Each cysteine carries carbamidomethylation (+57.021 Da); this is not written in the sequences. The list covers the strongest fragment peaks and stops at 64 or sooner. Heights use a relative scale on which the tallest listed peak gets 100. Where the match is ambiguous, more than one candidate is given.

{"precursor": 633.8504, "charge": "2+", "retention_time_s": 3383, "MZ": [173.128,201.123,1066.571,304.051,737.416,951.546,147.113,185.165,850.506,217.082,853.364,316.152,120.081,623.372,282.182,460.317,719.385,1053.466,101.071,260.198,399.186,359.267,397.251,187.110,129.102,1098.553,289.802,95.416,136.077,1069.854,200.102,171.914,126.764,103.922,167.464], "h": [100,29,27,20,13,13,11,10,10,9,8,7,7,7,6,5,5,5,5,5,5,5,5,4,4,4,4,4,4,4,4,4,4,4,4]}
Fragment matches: 147.113 -> y_1 +K; 260.198 -> y_2 +I; 359.267 -> y_3 +V; 460.317 -> y_4 +T; 623.372 -> y_5 +Y; 737.416 -> y_6 +N; 850.506 -> y_7 +L; 951.546 -> y_8 +T; 1066.571 -> y_9 +D; 201.123 -> b_2 +SL; 316.152 -> b_3 +D; 129.102 -> y_1-H2O; 399.186 -> b_4-H2O; 173.128 -> a_2; 217.082 -> int. DT; 136.077 -> imm(Y)
Best match: SLDTLNYTVIK
Confidence in the match: high, 99%
Mods: none
Monoisotopic mass: 1265.6867 Da
Bond coverage: 9 of 10
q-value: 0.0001
Protein match: Polyadenylate-binding protein (TGME49_224850, S8GEW7)
Order not fixed by the main ion series: S1-L2

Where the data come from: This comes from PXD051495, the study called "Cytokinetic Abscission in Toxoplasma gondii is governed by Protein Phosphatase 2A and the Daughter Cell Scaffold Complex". The sample under study is from Toxoplasma gondii. The study characterizes a predicted protein phosphatase 2A complex (PP2A-2) and Daughter Cell Scaffold proteins needed for cytokinetic abscission in Toxoplasma gondii tachyzoites. Co-immunoprecipitation of epitope-tagged PP2A-A2 (myc) and PP2A-C2 (Ty) from conditional knockdown strains, with the parental DiCre strain as control, was analysed by mass spectrometry to find interacting partners, in one biological replicate; the soluble input fraction was also analysed. The protease here was trypsin. The experiment used Q Exactive HF as its mass spectrometer.